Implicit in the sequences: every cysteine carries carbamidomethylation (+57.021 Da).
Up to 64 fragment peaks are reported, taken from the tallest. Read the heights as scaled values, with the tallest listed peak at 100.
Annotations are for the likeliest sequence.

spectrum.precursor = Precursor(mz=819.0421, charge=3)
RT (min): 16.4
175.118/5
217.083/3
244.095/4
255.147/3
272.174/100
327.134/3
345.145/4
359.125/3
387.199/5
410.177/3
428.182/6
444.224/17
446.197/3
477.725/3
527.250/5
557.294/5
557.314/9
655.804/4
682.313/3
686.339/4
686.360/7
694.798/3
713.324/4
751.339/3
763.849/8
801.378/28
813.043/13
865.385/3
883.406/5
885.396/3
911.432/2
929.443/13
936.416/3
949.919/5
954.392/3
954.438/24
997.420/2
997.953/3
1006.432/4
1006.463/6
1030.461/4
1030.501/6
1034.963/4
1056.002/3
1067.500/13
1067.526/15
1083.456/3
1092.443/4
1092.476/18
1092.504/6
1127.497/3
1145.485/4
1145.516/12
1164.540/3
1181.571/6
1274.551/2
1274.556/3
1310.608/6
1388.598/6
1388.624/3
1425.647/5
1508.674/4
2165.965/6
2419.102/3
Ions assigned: 175.12 [y1]; 272.17 [y2]; 387.20 [y3]; 444.22 [y4]; 557.31 [y5]; 686.34 [y6]; 801.38 [y7]; 929.44 [y8]; 1030.46 [y9]; 1145.52 [y10]; 1274.55 [y11]; 1388.60 [y12]; 694.80 [y12 2+]; 751.34 [y13 2+]; 1056.00 [y19 2+]; 217.08 [b2]; 345.15 [b3]; 446.20 [b4]; 682.31 [b6]; 883.41 [b8]; 954.44 [b9]; 477.73 [b9 2+]; 1067.50 [b10]; 1181.57 [b11]; 1310.61 [b12]; 655.80 [b12 2+]; 1425.65 [b13]; 713.32 [b13 2+]; 763.85 [b14 2+]; 885.40 [b16 2+]; 949.92 [b17 2+]; 1006.43 [b18 2+]; 1034.96 [b19 2+]; 1092.48 [b20 2+]; 255.15 [y2-NH3]; 911.43 [y8-H2O]; 1127.50 [y10-H2O]; 327.13 [b3-H2O]; 428.18 [b4-H2O]; 527.25 [b5-H2O]; 865.39 [b8-H2O]; 936.42 [b9-H2O]; 1164.54 [b11-NH3]; 1508.67 [b14-H2O]; 997.95 [b18-NH3 2+]; 2165.97 [b20-H2O]; 1083.46 [b20-H2O 2+]; 813.04 [parent-H2O 3+]; 244.10 [int. NE]; 359.13 [int. NED]
Sequences that fit: {"DTQTVHSNALNEDTQDELGDPR": 0.99}
Formula: C98H155N31O43; Theoretical neutral mass: 2454.0895 Da; Precursor mass error: +6.1 ppm; Share of listed intensity explained: 85%; Bond coverage: 18 of 21; From protein: Alpha-2-macroglobulin receptor-associated protein (Lrpap1, Q99068); Position in protein: 132-153

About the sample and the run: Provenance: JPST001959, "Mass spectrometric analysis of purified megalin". Biological source: Rattus rattus. The protein sample was treated with trypsin for digestion. The experiment used TripleTOF 5600 as its mass spectrometer.